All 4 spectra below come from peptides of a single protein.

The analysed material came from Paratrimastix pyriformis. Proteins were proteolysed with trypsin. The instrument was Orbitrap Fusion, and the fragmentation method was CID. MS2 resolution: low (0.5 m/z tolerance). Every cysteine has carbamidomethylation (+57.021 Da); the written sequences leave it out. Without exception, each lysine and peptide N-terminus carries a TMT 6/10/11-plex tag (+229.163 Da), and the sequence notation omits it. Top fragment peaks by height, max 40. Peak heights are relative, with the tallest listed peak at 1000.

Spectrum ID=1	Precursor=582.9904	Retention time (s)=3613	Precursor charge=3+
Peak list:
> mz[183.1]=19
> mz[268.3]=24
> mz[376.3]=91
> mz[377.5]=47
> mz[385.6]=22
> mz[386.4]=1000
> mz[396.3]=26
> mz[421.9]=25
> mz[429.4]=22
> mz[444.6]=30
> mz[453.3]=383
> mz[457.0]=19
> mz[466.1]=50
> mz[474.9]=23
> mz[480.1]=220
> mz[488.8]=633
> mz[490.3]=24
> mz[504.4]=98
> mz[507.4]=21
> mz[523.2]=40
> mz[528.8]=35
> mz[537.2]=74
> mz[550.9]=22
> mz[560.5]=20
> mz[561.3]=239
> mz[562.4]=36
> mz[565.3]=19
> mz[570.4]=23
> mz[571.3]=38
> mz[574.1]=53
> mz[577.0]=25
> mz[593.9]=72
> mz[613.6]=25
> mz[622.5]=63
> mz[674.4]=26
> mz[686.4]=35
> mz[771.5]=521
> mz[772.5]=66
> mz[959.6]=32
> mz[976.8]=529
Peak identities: 376.3 (y1) | 386.4 (y5++) | 421.9 (y6++) | 429.4 (b2) | 453.3 (b7++) | 480.1 (b8-H2O++ or b8-NH3++) | 488.8 (b8++) | 504.4 (y2) | 507.4 (y8++) | 537.2 (b9++) | 561.3 (y3) | 562.4 (y3 iso1) | 593.9 (b10++) | 622.5 (b11++) | 674.4 (y4) | 686.4 (b12++) | 771.5 (y5) | 772.5 (y5 iso1)
Proposed peptide: AQSAM(+15.99)NGAPLGQK
Match confidence: 0.99

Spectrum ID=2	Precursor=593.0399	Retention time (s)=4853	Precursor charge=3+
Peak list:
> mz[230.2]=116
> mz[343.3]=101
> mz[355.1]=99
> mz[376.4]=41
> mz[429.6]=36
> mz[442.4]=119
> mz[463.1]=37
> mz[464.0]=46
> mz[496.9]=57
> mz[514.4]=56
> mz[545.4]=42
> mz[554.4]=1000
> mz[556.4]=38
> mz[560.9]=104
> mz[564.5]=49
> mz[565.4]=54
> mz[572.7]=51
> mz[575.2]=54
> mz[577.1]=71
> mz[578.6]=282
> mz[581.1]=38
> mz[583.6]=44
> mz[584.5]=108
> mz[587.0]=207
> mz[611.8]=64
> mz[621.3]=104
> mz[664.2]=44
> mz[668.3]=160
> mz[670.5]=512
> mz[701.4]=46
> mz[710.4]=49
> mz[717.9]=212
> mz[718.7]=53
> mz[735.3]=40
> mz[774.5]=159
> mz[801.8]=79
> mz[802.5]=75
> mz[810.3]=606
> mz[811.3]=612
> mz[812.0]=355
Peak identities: 343.3 (b1) | 376.4 (y1) | 442.4 (b2) | 514.4 (b5++) | 554.4 (y6++) | 564.5 (y3) | 587.0 (parent-H2O+++) | 611.8 (y7++) | 621.3 (y4) | 668.3 (y8++) | 670.5 (b4) | 701.4 (b9++) | 717.9 (y9++)
Proposed peptide: LVLDKEGTSK
Match confidence: 0.99

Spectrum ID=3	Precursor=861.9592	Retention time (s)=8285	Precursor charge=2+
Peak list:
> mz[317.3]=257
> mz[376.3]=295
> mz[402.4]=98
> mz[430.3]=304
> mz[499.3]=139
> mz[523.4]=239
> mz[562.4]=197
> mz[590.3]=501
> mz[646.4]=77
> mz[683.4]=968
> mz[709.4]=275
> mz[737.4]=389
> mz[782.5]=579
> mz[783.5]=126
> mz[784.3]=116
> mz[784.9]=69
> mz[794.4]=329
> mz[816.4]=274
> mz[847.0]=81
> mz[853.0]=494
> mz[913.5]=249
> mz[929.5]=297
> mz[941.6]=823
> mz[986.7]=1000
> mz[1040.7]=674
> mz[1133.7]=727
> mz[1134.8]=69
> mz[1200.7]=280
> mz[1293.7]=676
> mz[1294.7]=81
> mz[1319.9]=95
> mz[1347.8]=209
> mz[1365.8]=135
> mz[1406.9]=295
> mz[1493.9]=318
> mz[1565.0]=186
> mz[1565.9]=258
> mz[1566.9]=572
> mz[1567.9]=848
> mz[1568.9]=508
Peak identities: 317.3 (b1) | 376.3 (y1) | 402.4 (a2) | 430.3 (b2) | 523.4 (y2) | 562.4 (a3) | 590.3 (b3) | 683.4 (y3) | 709.4 (a4) | 737.4 (b4) | 782.5 (y4) | 783.5 (y4 iso1) | 794.4 (b5) | 853.0 (parent-H2O++) | 913.5 (a6) | 929.5 (y5) | 941.6 (b6) | 986.7 (y6) | 1040.7 (b7) | 1133.7 (y7) | 1134.8 (y7 iso1) | 1200.7 (b8) | 1293.7 (y8) | 1294.7 (y8 iso1) | 1347.8 (b9) | 1406.9 (y9)
Proposed peptide: SLCFGFVCFK
Match confidence: 0.99

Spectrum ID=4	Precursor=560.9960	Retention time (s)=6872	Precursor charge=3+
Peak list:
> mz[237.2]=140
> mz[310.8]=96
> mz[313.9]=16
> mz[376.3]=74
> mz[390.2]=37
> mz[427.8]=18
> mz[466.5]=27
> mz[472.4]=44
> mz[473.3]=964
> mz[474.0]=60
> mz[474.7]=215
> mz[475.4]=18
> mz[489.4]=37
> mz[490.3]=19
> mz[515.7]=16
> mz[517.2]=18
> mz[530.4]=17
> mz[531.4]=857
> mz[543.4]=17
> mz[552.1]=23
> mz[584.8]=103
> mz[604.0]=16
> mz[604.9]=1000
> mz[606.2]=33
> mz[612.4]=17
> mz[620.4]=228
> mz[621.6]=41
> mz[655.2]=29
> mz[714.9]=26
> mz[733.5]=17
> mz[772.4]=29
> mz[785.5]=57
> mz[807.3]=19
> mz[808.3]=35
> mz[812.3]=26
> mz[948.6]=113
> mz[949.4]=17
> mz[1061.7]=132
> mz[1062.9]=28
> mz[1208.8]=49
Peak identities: 237.2 (y2++) | 310.8 (y3++) | 376.3 (y1) | 473.3 (y2) | 474.7 (b6++) | 531.4 (b7++) | 604.9 (b8++) | 620.4 (y3) | 621.6 (y3 iso1) | 785.5 (b5) | 948.6 (b6) | 949.4 (b6 iso1) | 1061.7 (b7) | 1062.9 (b7 iso1) | 1208.8 (b8)
Proposed peptide: QQIGEYLFPK
Match confidence: 0.99

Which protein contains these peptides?
Polyadenylate-binding protein (PAPYR_3454, A0ABQ8UML7).

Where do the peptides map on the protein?
LVLDKEGTSK (656-665), SLCFGFVCFK (847-856), AQSAMNGAPLGQK (864-876), QQIGEYLFPK (1040-1049).

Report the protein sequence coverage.
43 of its 1102 residues (4%).